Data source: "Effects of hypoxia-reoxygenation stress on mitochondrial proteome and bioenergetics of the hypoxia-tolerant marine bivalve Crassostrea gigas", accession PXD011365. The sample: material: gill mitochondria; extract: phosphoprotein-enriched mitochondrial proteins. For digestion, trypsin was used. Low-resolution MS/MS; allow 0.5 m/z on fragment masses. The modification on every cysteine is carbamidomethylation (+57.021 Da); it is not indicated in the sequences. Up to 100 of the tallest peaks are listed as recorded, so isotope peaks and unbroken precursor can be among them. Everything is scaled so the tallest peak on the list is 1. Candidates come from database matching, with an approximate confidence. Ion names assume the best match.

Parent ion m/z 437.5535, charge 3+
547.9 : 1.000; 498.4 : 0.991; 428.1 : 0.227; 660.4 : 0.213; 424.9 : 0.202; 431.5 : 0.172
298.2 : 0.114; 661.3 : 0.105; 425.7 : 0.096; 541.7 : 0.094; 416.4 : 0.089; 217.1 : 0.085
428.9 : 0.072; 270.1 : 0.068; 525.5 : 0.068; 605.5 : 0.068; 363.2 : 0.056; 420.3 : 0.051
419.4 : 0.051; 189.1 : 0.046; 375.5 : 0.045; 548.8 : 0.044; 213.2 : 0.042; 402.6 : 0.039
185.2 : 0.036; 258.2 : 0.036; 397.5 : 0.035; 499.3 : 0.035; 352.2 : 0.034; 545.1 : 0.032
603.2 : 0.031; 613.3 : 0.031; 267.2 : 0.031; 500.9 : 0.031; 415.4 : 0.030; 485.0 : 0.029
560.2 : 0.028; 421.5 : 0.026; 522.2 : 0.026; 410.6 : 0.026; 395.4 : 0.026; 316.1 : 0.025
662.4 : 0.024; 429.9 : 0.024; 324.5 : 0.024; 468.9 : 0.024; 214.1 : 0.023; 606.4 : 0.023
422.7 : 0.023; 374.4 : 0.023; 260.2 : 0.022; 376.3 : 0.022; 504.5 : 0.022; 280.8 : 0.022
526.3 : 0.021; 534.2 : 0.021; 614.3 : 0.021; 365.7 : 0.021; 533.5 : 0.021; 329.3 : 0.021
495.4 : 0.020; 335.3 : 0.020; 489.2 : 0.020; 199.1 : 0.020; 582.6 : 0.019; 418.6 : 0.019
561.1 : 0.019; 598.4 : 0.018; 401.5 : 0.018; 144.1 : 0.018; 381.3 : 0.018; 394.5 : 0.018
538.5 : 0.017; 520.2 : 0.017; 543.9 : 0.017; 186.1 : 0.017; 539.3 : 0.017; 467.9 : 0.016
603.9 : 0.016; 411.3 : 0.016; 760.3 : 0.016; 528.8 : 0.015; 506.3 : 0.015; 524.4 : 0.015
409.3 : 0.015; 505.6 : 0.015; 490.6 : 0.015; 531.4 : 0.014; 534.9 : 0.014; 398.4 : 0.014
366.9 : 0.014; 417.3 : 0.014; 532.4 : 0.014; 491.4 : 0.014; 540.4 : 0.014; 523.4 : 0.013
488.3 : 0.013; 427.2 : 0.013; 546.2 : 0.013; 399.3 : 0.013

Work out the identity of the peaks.
a2 = 189.1, b2 = 217.1, b3-H2O = 298.2, y7^2+ = 424.9, parent-H2O^3+ = 431.5, y8^2+ = 498.4, y9^2+ = 547.9

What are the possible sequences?
DTVFSLDEKEK - 0.99